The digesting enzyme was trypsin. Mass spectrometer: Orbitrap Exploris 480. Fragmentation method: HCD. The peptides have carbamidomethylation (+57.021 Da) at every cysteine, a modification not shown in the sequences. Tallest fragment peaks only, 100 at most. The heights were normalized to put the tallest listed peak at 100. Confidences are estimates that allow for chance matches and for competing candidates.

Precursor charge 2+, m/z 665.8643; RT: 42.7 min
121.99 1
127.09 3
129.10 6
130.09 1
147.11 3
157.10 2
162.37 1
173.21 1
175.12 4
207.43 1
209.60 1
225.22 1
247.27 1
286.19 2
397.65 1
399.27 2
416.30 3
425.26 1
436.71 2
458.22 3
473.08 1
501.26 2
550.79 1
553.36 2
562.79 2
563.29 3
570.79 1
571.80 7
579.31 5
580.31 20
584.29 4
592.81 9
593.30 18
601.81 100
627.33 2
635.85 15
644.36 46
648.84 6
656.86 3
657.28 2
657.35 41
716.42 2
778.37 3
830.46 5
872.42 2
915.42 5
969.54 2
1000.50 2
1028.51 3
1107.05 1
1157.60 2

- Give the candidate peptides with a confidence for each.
  [Carbamyl]-LGMRNYHLRK, probability 90%

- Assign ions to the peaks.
  657.35: precursor-NH3^2, 592.81: b9^2, 129.10: a1, 915.42: b7, 579.31: y9-NH3^2, 830.46: y6, 584.29: b9-NH3^2, 778.37: b6, 656.86: precursor-H2O^2, 458.22: b7^2, 1028.51: b8, 147.11: y1, 416.30: y3, 157.10: b1, 399.27: y3-NH3, 553.36: y4, 286.19: y2-NH3, 1157.60: y9-NH3, 501.26: b4, 716.42: y5, 969.54: y7-NH3, 550.79: y8-NH3^2, 130.09: y1-NH3

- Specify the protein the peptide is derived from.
  Large ribosomal subunit protein uL15 (LOC113508582, A0A7E5X521), residues 56 to 65.